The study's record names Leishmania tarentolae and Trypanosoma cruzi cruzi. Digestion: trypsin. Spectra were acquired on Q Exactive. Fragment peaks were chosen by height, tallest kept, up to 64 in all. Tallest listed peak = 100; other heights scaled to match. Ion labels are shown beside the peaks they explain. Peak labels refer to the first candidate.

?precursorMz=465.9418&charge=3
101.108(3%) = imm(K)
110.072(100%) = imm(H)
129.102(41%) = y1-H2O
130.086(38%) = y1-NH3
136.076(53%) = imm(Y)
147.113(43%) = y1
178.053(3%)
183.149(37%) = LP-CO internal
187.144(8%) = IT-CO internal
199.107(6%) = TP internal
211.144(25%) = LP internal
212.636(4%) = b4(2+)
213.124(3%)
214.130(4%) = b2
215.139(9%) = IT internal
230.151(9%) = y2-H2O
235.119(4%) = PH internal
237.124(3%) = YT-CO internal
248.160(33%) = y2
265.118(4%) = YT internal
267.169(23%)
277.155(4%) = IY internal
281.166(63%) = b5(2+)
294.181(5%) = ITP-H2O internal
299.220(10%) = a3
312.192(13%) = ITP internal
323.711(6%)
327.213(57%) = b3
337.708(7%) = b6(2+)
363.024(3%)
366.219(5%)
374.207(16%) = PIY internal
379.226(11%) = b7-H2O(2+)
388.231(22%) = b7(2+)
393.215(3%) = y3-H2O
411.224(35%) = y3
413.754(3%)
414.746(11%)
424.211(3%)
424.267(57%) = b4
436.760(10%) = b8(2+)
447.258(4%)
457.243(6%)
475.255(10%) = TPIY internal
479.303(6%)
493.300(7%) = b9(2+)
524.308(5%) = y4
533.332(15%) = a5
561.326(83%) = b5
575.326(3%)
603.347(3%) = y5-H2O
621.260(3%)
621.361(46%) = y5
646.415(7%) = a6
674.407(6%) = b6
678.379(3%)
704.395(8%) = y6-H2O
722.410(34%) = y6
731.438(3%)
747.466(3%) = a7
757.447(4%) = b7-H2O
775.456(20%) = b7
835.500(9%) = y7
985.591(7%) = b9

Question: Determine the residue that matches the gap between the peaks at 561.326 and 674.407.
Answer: Gap: 113.081 | Match: leucine or isoleucine (L/I) | Residue mass: 113.084

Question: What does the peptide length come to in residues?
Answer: Number of residues: 12.

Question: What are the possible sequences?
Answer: RGLPHITPIYTK
Conf.: 99%

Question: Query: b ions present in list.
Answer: b2, b3, b4, b5, b6, b7, b8 and b9.

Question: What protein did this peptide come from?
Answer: Uncharacterized protein (LtaPh_1612200, A0A640KCQ4, Leishmania tarentolae), residues 96 to 107.